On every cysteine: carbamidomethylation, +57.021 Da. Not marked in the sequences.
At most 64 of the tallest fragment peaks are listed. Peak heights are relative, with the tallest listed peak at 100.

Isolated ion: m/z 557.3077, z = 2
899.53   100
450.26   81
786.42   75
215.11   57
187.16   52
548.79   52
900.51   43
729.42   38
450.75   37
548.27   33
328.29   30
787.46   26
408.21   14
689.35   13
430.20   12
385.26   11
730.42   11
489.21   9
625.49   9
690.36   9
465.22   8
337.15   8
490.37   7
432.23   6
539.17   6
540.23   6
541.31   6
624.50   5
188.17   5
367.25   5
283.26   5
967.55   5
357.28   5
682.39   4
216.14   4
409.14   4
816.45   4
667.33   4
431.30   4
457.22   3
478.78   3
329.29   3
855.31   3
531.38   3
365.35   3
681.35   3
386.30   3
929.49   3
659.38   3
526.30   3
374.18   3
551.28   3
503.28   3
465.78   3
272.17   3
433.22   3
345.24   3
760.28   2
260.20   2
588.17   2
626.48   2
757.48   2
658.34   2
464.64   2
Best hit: TILGPEENIK
How sure: 0.99
Formula: C49H84N12O17
Precursor mass error: -6.2 ppm
Share of listed intensity explained: 68%
Backbone bonds with an ion: 7 of 9
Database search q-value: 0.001
Organism: Prymnesium parvum
Neutral mass: 1112.601 Da
Order not fixed by the main ion series: T1-I2, P5-E6
Peak assignments: 187.16 a2, 215.11 b2, 260.20 y2, 328.29 b3, 367.25 b4-H2O, 374.18 y3, 385.26 b4, 386.30 b4 iso1, 450.26 y8++, 503.28 y4, 548.79 p-H2O++, 729.42 y6, 730.42 y6 iso1, 786.42 y7, 787.46 y7 iso1, 899.53 y8, 900.51 y8 iso1, 967.55 b9

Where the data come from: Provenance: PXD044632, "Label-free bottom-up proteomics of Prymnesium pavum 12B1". Species of origin: Prymnesium parvum. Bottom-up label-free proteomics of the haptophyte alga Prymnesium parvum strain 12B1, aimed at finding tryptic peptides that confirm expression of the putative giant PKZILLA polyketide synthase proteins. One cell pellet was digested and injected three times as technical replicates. The sample: strain: 12B1; material: lyophilized cell pellet; extract: tryptic peptides (urea/SDS lysate). Digestion enzyme: trypsin. Acquisition: CID on Orbitrap Fusion. Fragment masses are of low resolution, good to about 0.5 m/z.